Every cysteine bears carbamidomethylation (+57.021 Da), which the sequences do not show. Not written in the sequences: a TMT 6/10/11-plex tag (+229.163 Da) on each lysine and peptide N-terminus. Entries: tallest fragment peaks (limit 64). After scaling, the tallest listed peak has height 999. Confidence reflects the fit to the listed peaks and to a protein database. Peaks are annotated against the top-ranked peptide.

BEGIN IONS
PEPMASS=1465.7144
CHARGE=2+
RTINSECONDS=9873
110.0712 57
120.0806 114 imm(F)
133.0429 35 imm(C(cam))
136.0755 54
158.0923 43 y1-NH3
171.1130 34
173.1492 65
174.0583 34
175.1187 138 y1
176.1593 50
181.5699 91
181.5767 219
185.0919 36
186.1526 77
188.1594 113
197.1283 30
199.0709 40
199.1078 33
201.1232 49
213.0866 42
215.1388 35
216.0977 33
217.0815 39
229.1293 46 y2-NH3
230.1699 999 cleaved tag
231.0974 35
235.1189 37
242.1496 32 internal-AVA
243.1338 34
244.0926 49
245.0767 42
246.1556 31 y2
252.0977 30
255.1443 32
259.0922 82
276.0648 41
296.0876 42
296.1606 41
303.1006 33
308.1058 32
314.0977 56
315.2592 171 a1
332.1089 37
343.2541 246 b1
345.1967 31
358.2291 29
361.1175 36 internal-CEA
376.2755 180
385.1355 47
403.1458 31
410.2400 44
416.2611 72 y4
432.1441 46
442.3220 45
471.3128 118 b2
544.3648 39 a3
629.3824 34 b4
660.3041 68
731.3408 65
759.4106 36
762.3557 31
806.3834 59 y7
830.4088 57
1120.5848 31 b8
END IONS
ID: LQTGFTENEVLQIFCDTCEAVAR (prob. 0.90)
PTMs: only the fixed ones
Calculated monoisotopic mass: 2929.4153 Da
Error: -0.4 ppm
Backbone bonds with an ion: 8 of 22
From protein: AP2-associated protein kinase 1 (Aak1, Q3UHJ0)
Organism: Mus musculus
Measured neutral mass: 2929.414 Da
Residues whose order the peaks leave open: T3-G4, F5-N8, E9-D16, T17-E19, A20-V21

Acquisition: Organism: Mus musculus. Conditions of this sample: strain: C57BL/6J background; material: hippocampus; time: postnatal day 20; extract: total proteome (phospho-enrichment flow-through), high-pH reversed-phase fraction; tmt mix: 5 control and 5 Ndr1/2 double knockout hippocampi; fraction: high-pH fraction 4. Peptides were generated by digestion with trypsin. Tandem mass spectra were obtained on Orbitrap Eclipse by means of HCD fragmentation.